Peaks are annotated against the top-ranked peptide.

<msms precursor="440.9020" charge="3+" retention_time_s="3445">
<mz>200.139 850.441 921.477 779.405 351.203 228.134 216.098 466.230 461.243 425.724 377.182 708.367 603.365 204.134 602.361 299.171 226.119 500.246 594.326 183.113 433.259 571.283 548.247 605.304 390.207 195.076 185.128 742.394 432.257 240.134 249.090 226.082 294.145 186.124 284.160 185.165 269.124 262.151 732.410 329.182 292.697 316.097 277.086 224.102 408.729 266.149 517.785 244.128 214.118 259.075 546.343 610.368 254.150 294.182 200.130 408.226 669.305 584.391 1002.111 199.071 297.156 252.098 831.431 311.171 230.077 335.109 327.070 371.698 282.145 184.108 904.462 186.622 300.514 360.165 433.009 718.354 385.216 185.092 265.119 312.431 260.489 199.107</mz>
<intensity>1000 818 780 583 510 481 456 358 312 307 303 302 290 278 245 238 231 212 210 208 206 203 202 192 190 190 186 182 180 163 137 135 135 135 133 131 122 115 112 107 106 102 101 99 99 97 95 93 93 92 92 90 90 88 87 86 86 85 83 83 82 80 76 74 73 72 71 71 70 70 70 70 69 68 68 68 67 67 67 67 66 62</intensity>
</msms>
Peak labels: 204.13 y2 +GK; 351.20 y3 +F; 466.23 y4 +D; 594.33 y5 +K; 708.37 y6 +N; 779.41 y7 +A; 390.21 y7++; 850.44 y8 +A; 425.72 y8++; 921.48 y9 +A; 461.24 y9++; 517.79 y10++ +L; 186.12 y2-H2O; 269.12 b3-H2O; 214.12 AAA internal; 299.17 NLA internal; 311.17 TNL-H2O internal; 329.18 TNL internal; 385.22 AANK internal
Peptide: ATNLAAANKDFGK
Chance of being right: 99%
Molecular formula: C57H93N17O19
Matched intensity: 38%
Bond coverage: 9 of 12
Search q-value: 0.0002
Taxon: Chlorobaculum tepidum
Measured neutral mass: 1319.684 Da
Termini: one end was not made by the enzyme

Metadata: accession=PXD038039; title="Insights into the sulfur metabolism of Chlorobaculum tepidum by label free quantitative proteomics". Organism(s): Chlorobaculum tepidum TLS. The sample: material: whole cell lysate; time: 40 hours post incubation. Proteins were subjected to digestion with trypsin. Fragmentation technique: HCD.